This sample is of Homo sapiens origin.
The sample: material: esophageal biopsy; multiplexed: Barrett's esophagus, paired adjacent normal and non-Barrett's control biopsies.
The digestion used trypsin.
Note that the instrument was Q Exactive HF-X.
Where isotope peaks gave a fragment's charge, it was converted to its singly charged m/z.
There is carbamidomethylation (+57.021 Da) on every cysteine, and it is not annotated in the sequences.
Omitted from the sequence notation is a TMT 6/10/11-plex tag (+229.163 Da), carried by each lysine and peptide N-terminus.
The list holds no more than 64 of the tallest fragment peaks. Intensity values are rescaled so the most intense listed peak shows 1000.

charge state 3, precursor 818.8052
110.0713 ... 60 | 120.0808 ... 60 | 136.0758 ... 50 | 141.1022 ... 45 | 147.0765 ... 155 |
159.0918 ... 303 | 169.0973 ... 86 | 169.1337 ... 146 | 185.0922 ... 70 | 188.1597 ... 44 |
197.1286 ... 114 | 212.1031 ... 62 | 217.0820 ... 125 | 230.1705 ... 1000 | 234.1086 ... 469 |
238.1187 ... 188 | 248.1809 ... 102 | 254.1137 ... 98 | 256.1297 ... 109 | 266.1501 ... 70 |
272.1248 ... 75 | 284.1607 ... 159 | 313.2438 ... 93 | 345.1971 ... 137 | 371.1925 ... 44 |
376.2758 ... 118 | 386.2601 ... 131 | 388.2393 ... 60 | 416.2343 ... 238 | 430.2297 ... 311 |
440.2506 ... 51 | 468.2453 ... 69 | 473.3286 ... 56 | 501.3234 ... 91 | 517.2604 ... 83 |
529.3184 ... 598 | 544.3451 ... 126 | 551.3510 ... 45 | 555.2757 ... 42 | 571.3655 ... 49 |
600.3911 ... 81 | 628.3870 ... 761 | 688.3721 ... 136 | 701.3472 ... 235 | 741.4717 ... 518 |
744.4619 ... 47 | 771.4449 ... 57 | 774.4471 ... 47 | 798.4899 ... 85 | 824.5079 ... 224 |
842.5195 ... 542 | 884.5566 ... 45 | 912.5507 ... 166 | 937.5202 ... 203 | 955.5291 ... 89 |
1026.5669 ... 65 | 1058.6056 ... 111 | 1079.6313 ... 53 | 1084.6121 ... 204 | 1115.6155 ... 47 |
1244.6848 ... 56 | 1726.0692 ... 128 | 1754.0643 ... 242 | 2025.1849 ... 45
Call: DALVLTPASLWKPSSPVSQ (99%)
Modifications: only the fixed ones
Elemental formula: C107[13C]8H186N24[15N]2O32
Monoisotopic mass: 2453.3936 Da
Mass error: +0.1 ppm
Protein match: BPI fold-containing family B member 1 (BPIFB1, Q8TDL5)
Location: 466-484
Taxon: Homo sapiens
Precursor neutral mass: 2453.394 Da
Stretches of unproven order: P7-L10, P13-S14, P16-V17
Peak labels:
mz,ion
141.10,int. PA-CO
147.08,y1
159.09,Imm-W
169.10,int. PA
169.13,int. PV-CO
185.09,int. PS
197.13,int. PV
217.08,y2-NH3
230.17,cleaved tag
234.11,y2
238.12,int. PAS-H2O
254.11,int. PSS-H2O
256.13,int. PAS
266.15,int. SPV-H2O
272.12,int. PSS
284.16,int. SPV
345.20,b1
371.19,int. SSPV
388.24,a2
416.23,b2
430.23,y4
468.25,int. PSSPV
501.32,a3
517.26,y5
529.32,b3
544.35,int. WK
555.28,int. PSSPVS
600.39,a4
628.39,b4
701.35,y7
741.47,b5
744.46,int. SLWK
824.51,b6-H2O
842.52,b6
912.55,int. PASLWK
1058.61,y8
1079.63,b9-H2O
1244.68,y9
1726.07,a12
1754.06,b12
2025.18,b15